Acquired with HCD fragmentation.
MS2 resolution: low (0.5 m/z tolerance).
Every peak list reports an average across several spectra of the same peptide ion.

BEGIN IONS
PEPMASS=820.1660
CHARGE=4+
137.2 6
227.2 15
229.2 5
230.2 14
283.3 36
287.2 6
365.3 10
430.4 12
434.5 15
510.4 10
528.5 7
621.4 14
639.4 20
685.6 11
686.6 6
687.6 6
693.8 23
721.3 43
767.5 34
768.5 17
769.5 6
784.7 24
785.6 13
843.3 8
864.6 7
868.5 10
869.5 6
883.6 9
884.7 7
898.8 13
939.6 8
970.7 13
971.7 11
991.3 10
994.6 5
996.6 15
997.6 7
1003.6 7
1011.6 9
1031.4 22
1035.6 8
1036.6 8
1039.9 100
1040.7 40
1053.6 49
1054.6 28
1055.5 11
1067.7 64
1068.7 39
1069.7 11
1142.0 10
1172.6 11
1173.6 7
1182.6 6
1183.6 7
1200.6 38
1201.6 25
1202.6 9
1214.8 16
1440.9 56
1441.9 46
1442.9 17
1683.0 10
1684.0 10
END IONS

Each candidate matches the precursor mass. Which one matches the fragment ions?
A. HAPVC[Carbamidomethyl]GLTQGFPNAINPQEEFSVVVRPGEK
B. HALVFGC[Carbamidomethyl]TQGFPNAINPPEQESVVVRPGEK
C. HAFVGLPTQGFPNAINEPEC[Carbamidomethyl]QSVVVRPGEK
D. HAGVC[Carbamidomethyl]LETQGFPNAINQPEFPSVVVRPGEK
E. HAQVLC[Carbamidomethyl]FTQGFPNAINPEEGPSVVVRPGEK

Answer: D

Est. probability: 99%
Peak annotations: {"y19²⁺": 1039.9, "y10": 1067.7, "y13": 1440.9, "b10": 1053.6, "y13 isotope": 1441.9, "y13²⁺": 721.3, "y10 isotope": 1068.7, "b11": 1200.6, "b7": 767.5, "b10 isotope": 1054.6, "b11 isotope": 1201.6, "y7": 784.7, "y19³⁺": 693.8, "b7 isotope": 768.5, "y11": 1214.8, "b9": 996.6, "y16²⁺": 898.8, "y7 isotope": 785.6, "y9": 970.7, "y4": 430.4, "y6": 685.6, "a11": 1172.6, "y15": 1683.0, "y15 isotope": 1684.0, "y18²⁺": 991.3, "b4": 365.3, "y21²⁺": 1142.0, "b8": 868.5, "y8": 883.6, "b10-NH3": 1036.6, "b10-H2O": 1035.6, "b9 isotope": 997.6, "b11-NH3": 1183.6, "y6 isotope": 686.6, "b8 isotope": 869.5, "b11-H2O": 1182.6}